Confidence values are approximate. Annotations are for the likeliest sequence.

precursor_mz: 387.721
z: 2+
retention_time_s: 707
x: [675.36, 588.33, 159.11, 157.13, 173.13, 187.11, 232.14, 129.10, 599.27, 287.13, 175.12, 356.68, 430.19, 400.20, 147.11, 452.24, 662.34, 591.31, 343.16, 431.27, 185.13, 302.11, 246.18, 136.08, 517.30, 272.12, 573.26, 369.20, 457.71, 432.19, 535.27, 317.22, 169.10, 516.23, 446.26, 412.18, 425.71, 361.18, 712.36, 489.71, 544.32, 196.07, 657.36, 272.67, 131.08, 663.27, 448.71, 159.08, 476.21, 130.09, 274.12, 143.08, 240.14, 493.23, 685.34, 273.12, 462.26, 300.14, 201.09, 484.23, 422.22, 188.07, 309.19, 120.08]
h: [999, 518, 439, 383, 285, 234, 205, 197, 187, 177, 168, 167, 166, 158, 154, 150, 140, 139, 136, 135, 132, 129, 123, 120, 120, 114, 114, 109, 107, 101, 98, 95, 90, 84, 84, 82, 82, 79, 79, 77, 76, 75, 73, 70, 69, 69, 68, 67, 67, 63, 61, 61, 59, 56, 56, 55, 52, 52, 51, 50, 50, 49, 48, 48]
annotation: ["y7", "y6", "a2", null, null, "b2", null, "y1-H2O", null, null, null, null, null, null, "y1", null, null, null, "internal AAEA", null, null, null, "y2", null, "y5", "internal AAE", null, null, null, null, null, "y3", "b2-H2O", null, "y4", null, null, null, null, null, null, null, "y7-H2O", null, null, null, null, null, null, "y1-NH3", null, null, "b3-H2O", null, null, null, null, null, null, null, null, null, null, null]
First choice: VSAAEAVK
Confidence in the match: 99%
Molecular formula: C33H59N9O12 | Calculated monoisotopic mass: 773.4283 Da | Bond coverage: 7 of 7 | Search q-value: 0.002 | Protein's organism: Caenorhabditis elegans

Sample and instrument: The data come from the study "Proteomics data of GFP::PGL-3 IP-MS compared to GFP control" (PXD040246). The sample is from Caenorhabditis elegans. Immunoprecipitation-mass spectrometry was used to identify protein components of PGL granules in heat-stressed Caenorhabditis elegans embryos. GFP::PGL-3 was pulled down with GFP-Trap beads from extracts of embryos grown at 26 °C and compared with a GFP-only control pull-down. Conditions of this sample: material: embryos; treatment: heat stress (26 °C); extract: GFP-Trap immunoprecipitation. The peptides come from proteins digested with trypsin. Spectra were recorded on Orbitrap Exploris 480 using HCD fragmentation.